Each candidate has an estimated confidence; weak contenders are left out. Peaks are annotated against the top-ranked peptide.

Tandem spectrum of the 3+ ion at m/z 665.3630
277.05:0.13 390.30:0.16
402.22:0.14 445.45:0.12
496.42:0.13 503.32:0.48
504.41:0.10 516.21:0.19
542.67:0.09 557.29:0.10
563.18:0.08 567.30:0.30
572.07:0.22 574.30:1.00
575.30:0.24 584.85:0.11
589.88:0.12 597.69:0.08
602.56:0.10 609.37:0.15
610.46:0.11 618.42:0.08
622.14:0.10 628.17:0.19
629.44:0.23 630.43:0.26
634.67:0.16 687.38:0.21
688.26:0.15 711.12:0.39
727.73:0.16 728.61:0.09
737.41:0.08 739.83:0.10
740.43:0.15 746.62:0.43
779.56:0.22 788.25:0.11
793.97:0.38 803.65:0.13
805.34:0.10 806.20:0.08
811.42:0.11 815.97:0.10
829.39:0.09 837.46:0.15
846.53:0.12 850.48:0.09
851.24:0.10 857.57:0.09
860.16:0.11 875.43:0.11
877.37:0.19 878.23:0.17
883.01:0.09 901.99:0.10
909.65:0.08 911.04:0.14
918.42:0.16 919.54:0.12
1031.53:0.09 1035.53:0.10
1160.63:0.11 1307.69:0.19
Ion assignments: 402.22 = y3, 574.30 = y5, 687.38 = y6, 1035.53 = y9, 277.05 = b2, 390.30 = b3, 1160.63 = b10, 1307.69 = b11, 711.12 = b12^2, 557.29 = y5-NH3, 793.97 = y14-H2O^2, 829.39 = b7-NH3, 837.46 = b15-H2O^2, 503.32 = y4 or b4, 737.41 = b13-H2O^2 or y13-H2O^2, 746.62 = y13^2 or b13^2, 846.53 = b7 or b15^2, 575.30 = y5 iso1
Putative peptide: FEILSQQISNFIATVQR - 0.99
PTMs: none
Matched intensity: 43%

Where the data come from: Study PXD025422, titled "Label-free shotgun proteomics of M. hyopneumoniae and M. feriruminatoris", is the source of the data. Species in the dataset: Mesomycoplasma hyopneumoniae 232 and Mycoplasma feriruminatoris. Digestion was done with trypsin. Note that the data were acquired on LTQ Orbitrap Velos with CID fragmentation. Fragments were measured at unit resolution, so match them within 0.5 m/z.